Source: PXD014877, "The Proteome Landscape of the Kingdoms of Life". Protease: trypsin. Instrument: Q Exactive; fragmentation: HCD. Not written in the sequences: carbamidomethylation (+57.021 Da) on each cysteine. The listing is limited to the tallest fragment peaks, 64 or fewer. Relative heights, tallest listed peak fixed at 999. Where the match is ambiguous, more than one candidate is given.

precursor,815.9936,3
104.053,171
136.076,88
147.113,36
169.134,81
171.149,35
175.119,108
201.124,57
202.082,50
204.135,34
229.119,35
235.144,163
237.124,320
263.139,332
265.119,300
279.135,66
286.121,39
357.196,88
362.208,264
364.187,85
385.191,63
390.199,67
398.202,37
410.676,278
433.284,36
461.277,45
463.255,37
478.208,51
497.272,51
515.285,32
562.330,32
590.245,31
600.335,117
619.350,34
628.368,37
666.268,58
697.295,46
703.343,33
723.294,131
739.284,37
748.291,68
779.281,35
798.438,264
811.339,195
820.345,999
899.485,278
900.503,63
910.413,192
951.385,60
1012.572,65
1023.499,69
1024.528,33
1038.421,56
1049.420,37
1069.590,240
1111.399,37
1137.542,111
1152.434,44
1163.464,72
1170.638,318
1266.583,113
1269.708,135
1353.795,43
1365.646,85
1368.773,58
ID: MGPVGSGMSGGMGGMNSMPGGMGMDR
Estimated confidence: high, 90%
Theoretical neutral mass: 2444.9496 Da; Error: +3.8 ppm; Intensity explained: 32%; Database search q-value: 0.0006
Peak identities: M immonium (104.053); y1 (175.119); int GSG (202.082); b3 (286.121); a4 (357.196); b4 (385.191); int PVGSG (398.202); y8++ (410.676); y4 (478.208); y6 (666.268); y7 (723.294); y8 (820.345); y9 (951.385); y10 (1038.421); b12 (1049.420); b14 (1163.464)
Probably mixed in: YVVVTGITPTPLGEGK, charge 2, m/z 815.96; its peaks: y1 (147.113); y2 (204.135); b2 (263.139); b3 (362.208); y4 (390.199); b4 (461.277); y6 (600.335); b6 (619.350); y8 (798.438); y9 (899.485); y10 (1012.572); y11 (1069.590); y12 (1170.638); y13 (1269.708); y14 (1368.773)